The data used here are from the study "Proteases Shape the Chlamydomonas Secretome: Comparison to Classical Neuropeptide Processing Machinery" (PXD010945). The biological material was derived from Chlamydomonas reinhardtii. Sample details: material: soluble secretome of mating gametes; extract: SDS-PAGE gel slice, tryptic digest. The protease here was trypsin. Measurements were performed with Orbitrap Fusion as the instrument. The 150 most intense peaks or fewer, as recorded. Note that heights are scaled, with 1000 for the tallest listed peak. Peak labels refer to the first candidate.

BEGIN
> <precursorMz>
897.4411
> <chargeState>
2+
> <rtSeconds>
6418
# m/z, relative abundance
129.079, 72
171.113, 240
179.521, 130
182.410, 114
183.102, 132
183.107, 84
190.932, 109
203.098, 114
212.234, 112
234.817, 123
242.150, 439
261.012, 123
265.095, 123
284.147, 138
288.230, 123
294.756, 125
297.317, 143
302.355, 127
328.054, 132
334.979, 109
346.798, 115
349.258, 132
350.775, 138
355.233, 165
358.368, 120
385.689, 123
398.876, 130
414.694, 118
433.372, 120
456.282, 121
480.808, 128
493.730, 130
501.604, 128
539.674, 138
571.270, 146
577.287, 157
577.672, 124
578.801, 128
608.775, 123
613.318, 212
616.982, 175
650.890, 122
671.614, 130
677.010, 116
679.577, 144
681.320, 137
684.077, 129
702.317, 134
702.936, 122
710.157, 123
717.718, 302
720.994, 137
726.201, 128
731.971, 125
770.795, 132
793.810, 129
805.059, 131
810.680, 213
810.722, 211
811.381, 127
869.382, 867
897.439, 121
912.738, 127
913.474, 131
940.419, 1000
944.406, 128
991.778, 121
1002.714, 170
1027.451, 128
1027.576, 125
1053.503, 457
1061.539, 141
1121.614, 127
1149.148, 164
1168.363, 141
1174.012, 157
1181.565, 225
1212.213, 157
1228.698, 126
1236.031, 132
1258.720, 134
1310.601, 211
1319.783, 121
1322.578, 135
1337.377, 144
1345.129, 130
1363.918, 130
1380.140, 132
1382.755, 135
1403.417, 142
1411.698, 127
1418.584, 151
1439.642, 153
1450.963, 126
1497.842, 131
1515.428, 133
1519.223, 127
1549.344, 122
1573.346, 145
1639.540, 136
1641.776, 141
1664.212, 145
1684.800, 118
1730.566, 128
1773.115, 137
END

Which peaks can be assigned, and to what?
[(681.32, "y5"), (869.38, "y7 +GM"), (940.42, "y8 +A"), (1053.50, "y9 +L"), (1181.57, "y10 +Q"), (1310.60, "y11 +E"), (1439.64, "y12 +E"), (171.11, "b2 +VA"), (242.15, "b3 +A"), (355.23, "b4 +L"), (613.32, "b6 +EE"), (897.44, "precursor++")]

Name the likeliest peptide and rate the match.
  VAALEEQLAGMDDYLR: 99%

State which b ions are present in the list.
b2, b3, b4 and b6.

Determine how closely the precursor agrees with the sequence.
The computed m/z is 897.4406; the error is therefore +0.6 ppm.